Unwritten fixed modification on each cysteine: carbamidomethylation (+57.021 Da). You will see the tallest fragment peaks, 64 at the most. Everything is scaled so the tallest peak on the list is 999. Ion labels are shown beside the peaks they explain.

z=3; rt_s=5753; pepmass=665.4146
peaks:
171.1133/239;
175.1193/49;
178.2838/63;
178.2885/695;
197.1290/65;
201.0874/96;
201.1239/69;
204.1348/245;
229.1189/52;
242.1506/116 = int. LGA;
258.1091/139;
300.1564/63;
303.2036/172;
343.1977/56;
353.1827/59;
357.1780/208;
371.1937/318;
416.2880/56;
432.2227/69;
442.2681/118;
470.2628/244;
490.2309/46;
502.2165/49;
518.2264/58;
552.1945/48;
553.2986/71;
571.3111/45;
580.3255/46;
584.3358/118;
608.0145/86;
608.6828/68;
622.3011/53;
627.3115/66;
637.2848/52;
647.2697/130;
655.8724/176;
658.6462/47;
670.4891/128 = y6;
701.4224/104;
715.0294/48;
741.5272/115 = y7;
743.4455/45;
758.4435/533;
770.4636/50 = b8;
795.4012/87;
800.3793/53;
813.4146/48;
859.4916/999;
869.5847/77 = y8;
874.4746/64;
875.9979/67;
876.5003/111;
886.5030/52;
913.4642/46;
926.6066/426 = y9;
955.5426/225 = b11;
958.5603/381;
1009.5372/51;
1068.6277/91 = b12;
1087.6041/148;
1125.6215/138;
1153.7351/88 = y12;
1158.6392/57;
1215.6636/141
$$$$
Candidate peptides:
1. MKVAVLGAAGGIGQALALLLK - 0.90
Modifications: none; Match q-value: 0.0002; Protein: Malate dehydrogenase (mdh, P61891); Species: Escherichia coli; Measured neutral mass: 1993.222 Da

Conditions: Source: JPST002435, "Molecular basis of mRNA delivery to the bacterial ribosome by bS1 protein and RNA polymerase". The sample is from Escherichia coli. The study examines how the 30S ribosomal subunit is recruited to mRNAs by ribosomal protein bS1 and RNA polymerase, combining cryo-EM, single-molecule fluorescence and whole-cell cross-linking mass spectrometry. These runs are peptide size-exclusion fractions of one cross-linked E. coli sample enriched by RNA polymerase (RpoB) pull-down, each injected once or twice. Sample conditions: fraction: peptide SEC fraction 8. The proteins underwent trypsin digestion. Fragmentation: HCD; instrument: Orbitrap Fusion Lumos.